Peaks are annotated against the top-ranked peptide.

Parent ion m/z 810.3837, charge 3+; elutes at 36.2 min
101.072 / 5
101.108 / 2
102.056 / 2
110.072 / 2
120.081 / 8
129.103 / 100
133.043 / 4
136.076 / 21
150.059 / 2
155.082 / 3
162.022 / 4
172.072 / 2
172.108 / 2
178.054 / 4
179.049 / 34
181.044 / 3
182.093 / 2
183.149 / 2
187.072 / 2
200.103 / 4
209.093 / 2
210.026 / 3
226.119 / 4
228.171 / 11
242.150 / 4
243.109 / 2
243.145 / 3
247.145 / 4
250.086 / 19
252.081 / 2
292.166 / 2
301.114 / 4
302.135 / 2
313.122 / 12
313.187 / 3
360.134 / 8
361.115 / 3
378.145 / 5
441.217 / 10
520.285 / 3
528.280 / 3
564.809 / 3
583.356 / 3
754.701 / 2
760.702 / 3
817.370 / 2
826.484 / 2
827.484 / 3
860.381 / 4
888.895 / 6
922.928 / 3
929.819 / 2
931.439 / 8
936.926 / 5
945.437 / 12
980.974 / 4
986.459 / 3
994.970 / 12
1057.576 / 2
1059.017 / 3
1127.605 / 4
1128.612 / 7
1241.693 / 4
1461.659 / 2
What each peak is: a1 101.11; imm(E) 102.06; imm(Y) 136.08; y1 150.06; b2-NH3 226.12; b2 243.15; NGE internal 301.11; y2 313.12; y3 441.22; b5 528.28; b8 817.37; b16++ 860.38; b17++ 888.90; b18-NH3++ 936.93; b18++ 945.44; b19-NH3++ 986.46; b19++ 994.97; b20++ 1059.02
Top candidate: KNGEVSSDYNGPREADGIVKYM
Est. probability: 90%
PTMs: none; Precursor error: -1.5 ppm; Explained intensity: 26%; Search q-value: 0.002; Measured neutral mass: 2428.129 Da
Probably mixed in: KVNQIGSVTEAIQAC(+57.02), 2+, precursor 809.42. Ions: y1 179.05; b2 228.17; y2 250.09; y3 378.15; b5 583.36; b8 826.48; b11 1127.61

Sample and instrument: The biological material was derived from Macrostomum lignano. Recorded for this sample: strain: DV1; material: tail tissue; extract: deglycosylated. Proteolysis: Lys-N. Instrument = Q Exactive; fragmentation = HCD.